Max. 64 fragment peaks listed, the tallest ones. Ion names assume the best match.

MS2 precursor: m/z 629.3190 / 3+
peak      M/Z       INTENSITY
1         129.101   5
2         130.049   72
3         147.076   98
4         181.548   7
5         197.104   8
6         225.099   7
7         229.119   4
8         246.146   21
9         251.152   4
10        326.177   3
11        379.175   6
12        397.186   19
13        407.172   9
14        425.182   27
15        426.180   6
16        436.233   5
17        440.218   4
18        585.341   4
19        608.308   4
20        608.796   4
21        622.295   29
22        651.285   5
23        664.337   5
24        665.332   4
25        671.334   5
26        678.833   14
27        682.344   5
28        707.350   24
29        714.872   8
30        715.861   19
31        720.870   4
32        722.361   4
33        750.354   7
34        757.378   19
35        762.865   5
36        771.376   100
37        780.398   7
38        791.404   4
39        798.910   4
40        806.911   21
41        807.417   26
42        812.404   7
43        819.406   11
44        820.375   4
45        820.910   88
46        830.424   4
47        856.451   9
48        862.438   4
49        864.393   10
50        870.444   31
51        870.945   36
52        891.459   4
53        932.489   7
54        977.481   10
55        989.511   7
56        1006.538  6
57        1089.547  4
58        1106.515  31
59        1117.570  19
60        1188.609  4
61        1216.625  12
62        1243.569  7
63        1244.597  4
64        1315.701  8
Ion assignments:
y1	147.076
y2	246.146
b4	425.182
b6	651.285
b7	750.354
b8	864.393
b9	977.481
b10	1106.515
b11	1243.569
b11(2+)	622.295
b12(2+)	678.833
b13(2+)	707.350
b14(2+)	771.376
b15(2+)	820.910
b16(2+)	870.444
y1-NH3	130.049
y2-NH3	229.119
y8-H2O	891.459
y14-NH3(2+)	791.404
b4-H2O	407.172
b14-NH3(2+)	762.865
b15-NH3(2+)	812.404
a4	397.186
SH-CO internal	197.104
SH internal	225.099
HL internal	251.152
HLGQ internal	436.233
PEVN internal	440.218
PEVNIE internal	682.344
b16(2+) M+1	870.945
Likeliest peptide: AESHPEVNIEHLGQVVQ, almost certain
Backbone bonds with an ion: 12 of 16; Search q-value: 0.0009; Source protein: Mucin-5AC (MUC5AC, P98088); Protein positions: 4678-4694; Protein's organism: Homo sapiens; Measured neutral mass: 1884.935 Da; Cleavage: one end was not made by the enzyme; Residues whose order the peaks leave open: A1-H4, P5-E6

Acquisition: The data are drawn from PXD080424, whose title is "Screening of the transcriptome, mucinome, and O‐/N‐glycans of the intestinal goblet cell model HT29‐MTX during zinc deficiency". The biological source of the sample is Homo sapiens. The proteins had been digested by trypsin. Mass spectrometer: Orbitrap Eclipse. Fragmentation method: HCD.